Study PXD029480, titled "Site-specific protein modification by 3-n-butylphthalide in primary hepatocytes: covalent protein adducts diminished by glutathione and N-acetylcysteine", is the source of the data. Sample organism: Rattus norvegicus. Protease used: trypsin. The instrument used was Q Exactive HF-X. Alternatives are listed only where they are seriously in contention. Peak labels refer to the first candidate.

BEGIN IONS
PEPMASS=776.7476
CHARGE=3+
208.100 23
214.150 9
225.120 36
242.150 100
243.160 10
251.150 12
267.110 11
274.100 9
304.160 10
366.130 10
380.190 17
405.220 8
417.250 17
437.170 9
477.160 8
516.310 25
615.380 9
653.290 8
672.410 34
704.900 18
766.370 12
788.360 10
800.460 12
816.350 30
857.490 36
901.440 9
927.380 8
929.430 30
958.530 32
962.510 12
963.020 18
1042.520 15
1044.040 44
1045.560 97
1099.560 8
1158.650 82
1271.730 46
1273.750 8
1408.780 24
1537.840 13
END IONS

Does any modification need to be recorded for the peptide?
No, nothing to report.

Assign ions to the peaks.
304.160 = y(2)+ +ER; 417.250 = y(3)+ +L; 516.310 = y(4)+ +V; 615.380 = y(5)+ +V; 672.410 = y(6)+ +G; 800.460 = y(7)+ +Q; 857.490 = y(8)+ +G; 958.530 = y(9)+ +T; 1045.560 = y(10)+ +S; 1158.650 = y(11)+ +L; 1271.730 = y(12)+ +L; 1408.780 = y(13)+ +H; 704.900 = y(13)++; 1537.840 = y(14)+ +E; 962.510 = y(18)++; 1044.040 = y(19)++ +Y; 242.150 = b(2)+ +LQ; 405.220 = b(3)+ +Y; 1099.560 = y(20)-NH3++; 225.120 = b(2)-NH3+; 251.150 = int HL; 267.110 = int EH; 366.130 = int YSD; 380.190 = int LEH; 963.020 = y(18)++ 13C

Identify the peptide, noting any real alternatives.
LQYSDALEHLLSTGQGVVLER [0.99]

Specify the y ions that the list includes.
y2, y3, y4, y5, y6, y7, y8, y9, y10, y11, y12, y13, y14, y18 and y19.